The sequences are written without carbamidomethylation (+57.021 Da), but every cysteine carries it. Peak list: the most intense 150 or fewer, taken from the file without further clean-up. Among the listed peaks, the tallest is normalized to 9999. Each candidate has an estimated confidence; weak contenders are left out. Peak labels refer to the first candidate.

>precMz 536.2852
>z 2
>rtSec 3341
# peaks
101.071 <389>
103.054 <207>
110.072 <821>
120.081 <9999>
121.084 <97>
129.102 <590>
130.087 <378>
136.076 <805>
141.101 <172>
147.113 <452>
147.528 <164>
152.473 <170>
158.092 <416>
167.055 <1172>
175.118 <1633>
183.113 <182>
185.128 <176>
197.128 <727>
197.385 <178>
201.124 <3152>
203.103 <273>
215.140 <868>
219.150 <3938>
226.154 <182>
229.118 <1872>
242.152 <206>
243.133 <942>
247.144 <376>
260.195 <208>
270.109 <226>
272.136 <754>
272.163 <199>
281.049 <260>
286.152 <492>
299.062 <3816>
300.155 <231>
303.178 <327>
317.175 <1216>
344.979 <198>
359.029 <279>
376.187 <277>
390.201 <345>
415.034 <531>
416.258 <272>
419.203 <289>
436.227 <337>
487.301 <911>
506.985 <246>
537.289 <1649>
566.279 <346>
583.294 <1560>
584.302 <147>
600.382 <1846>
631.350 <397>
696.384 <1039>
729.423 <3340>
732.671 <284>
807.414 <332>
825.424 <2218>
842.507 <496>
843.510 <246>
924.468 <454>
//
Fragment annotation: 175.12 y1 +R | 436.23 y3 +FN | 583.29 y4 +F | 696.38 y5 +I | 825.42 y6 +E | 247.14 b2 +FV | 376.19 b3 +E | 158.09 y1-NH3 | 272.14 y2-NH3 | 419.20 y3-NH3 | 566.28 y4-NH3 | 807.41 y6-H2O | 219.15 a2 | 215.14 internal-EI-CO | 243.13 internal-EI | 390.20 internal-EIF | 120.08 imm. F | 121.08 imm. F isotope | 584.30 y4 isotope
Sequence: FVEIFFNR (confidence 99%)
Molecular formula: C53H74N12O12 | Theoretical neutral mass: 1070.5549 Da | Explained intensity: 46% | Cleavages seen: 5 of 7 | Source protein: Uncharacterized protein (TPE_2522, S6A957) | Position in protein: 26-33 | Observed mass: 1070.556 Da | Residues whose order the peaks leave open: F1-V2, F6-N7
Probably co-isolated: DLIEIAIQR/2 at m/z 535.82, with 229.12 b2 | 303.18 y2 | 416.26 y3 | 487.30 y4 | 600.38 y5 | 729.42 y6 | 842.51 y7

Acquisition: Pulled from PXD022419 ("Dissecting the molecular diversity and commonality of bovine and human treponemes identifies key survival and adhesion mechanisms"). Experimental condition: organism: Treponema pedis; material: cell pellet. The proteins had been digested by trypsin. Recorded on Q Exactive.